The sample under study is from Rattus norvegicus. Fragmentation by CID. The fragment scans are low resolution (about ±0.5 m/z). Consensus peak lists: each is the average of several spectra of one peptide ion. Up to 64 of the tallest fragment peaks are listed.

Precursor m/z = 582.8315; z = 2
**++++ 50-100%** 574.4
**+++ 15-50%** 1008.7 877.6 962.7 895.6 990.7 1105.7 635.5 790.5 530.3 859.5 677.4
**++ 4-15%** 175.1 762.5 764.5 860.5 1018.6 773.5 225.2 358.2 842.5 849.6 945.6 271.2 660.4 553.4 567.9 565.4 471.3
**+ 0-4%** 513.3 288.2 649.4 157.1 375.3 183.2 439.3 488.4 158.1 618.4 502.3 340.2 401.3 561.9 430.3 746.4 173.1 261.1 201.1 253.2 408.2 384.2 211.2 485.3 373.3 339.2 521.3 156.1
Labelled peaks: 175.1 y1 +R | 288.2 y2 +L | 375.3 y3 +S | 488.4 y4 +L | 635.5 y5 +F | 764.5 y6 +E | 895.6 y7 +M | 1008.7 y8 +I | 401.3 b3 +RIM | 530.3 b4 +E | 677.4 b5 +F | 790.5 b6 +L | 877.6 b7 +S | 990.7 b8 +L | 157.1 y1-H2O | 271.2 y2-NH3 | 358.2 y3-NH3 | 471.3 y4-NH3 | 618.4 y5-NH3 | 746.4 y6-H2O | 253.2 b2-NH3 | 384.2 b3-NH3 | 513.3 b4-NH3 | 660.4 b5-NH3 | 773.5 b6-NH3 | 859.5 b7-H2O | 373.3 a3 | 502.3 a4 | 649.4 a5 | 762.5 a6 | 849.6 a7 | 962.7 a8
Top hit: RIMEFLSLR, secure
Elemental formula: C52H89N15O13S | Protein's organism: Rattus norvegicus